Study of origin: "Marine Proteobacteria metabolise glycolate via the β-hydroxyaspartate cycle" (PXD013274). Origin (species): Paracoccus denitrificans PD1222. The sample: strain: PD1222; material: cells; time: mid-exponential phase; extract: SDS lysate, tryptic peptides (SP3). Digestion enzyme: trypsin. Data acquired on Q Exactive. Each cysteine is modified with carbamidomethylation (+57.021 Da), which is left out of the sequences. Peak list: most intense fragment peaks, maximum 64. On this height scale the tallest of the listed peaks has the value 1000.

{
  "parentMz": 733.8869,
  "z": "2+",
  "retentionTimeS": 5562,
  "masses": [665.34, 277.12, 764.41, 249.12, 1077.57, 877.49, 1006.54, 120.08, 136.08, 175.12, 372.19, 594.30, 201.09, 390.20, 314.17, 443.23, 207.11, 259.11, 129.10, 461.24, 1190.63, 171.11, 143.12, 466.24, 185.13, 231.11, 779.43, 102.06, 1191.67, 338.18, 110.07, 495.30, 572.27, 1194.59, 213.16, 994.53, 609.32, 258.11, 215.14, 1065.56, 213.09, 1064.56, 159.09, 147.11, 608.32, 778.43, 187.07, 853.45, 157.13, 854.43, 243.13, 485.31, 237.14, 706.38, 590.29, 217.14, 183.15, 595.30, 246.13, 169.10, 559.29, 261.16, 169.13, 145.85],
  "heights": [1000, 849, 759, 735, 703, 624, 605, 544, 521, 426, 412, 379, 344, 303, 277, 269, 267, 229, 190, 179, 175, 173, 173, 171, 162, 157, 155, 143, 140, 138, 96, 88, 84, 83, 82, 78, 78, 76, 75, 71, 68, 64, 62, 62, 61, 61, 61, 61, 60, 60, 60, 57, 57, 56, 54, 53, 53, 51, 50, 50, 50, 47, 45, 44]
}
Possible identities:
- EFLAELVAQQYR [0.99]
PTMs: none | Calculated mass: 1465.7565 Da | Precursor error: +1.9 ppm | Bonds covered: 10 of 11 | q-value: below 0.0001 | Protein: UvrABC system protein B (uvrB, A1B1L9) | Neutral mass: 1465.759 Da | Order taken from the database: E1-F2
Peaks accounted for: [(175.12, "y1 +R"), (338.18, "y2 +Y"), (466.24, "y3 +Q"), (594.30, "y4 +Q"), (665.34, "y5 +A"), (764.41, "y6 +V"), (877.49, "y7 +L"), (1006.54, "y8 +E"), (1077.57, "y9 +A"), (277.12, "b2 +EF"), (390.20, "b3 +L"), (461.24, "b4 +A"), (590.29, "b5 +E"), (259.11, "b2-18"), (372.19, "b3-18"), (443.23, "b4-18"), (572.27, "b5-18"), (102.06, "a1"), (249.12, "a2"), (143.12, "VA-28 internal"), (157.13, "LA-28 internal"), (171.11, "VA internal"), (185.13, "LA internal"), (201.09, "AE internal"), (213.16, "LV internal"), (215.14, "EL-28 internal"), (243.13, "EL internal"), (261.16, "FL internal"), (314.17, "LAE internal"), (120.08, "Imm-F"), (136.08, "Imm-Y")]